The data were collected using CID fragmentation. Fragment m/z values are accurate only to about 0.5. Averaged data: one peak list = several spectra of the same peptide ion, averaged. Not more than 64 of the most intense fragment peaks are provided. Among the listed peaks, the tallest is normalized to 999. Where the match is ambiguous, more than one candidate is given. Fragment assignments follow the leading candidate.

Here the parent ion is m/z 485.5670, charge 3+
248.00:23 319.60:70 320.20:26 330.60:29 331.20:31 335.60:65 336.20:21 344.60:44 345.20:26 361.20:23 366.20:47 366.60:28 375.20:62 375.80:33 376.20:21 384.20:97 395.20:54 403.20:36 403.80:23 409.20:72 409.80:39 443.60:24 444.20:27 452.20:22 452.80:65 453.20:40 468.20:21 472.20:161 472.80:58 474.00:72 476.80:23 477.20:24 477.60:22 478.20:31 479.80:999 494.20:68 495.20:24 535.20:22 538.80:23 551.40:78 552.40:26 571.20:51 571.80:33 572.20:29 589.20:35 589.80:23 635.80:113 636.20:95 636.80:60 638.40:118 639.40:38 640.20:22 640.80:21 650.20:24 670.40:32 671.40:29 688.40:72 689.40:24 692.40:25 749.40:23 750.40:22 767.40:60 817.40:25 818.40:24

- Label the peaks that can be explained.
  - 395.20: y3+ +M[Oxidation]TK
- 551.40: y5+ +GV
- 638.40: y6+ +S
- 767.40: y7+ +E
- 384.20: y7++
- 688.40: b6+
- 817.40: b7+ +E
- 472.20: b9-H2O++
- 331.20: a3+
- 479.80: precursor-H2O+++
- 552.40: y5+ isotope
- 639.40: y6+ isotope
- 689.40: b6+ isotope

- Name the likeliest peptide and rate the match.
  1) VC[Carbamidomethyl]VETVESGVM[Oxidation]TK [99%]

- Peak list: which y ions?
  y3, y5, y6 and y7.